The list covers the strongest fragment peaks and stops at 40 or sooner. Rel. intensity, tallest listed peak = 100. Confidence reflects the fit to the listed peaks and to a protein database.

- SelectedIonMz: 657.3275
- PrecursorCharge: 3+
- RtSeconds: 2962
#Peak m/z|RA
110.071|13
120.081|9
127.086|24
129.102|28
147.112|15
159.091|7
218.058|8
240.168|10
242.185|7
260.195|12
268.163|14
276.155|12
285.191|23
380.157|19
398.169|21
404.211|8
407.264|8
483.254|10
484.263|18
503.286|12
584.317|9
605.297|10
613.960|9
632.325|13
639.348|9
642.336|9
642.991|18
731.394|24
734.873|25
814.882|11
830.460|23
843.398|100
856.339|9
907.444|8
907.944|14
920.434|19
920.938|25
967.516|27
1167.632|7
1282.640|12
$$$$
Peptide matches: {"IK[Carbamyl]GC[Carbamidomethyl]WDSIHVVEVQEK": "high"}
Modified residues: carbamylation on K2 and carbamidomethylation on C4
Monoisotopic mass: 1968.9727 Da
Mass error: -6.1 ppm
Intensity explained: 67%
Bonds covered: 12 of 15
Protein: F-actin-capping protein subunit beta (CAPZB, P47756)
Species: Homo sapiens
Order taken from the database: I1-K2, W5-D6, S7-I8
Interpreted peaks: imm H = 110.071, y1-H2O+ = 129.102, y1+ = 147.112, imm W = 159.091, int(GC[Carbamidomethyl]) = 218.058, b2-NH3+ = 268.163, y2+ = 276.155, b2+ = 285.191, y3+ = 404.211, y8++ = 484.263, y4+ = 503.286, y10++ = 584.317, y5+ = 632.325, y6+ = 731.394, y12++ = 734.873, y13++ = 814.882, y7+ = 830.460, y14++ = 843.398, y15-NH3++ = 920.434, y15-NH3++ isotope = 920.938, y8+ = 967.516, y10+ = 1167.632

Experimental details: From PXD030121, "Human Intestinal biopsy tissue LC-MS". Biological source: Homo sapiens. Sample conditions: material: colon biopsy tissue; clinical group: severe ulcerative colitis; treatment: none (no infliximab history). Digestion enzyme: trypsin. MS2 spectra: HCD, acquired on Orbitrap Exploris 480.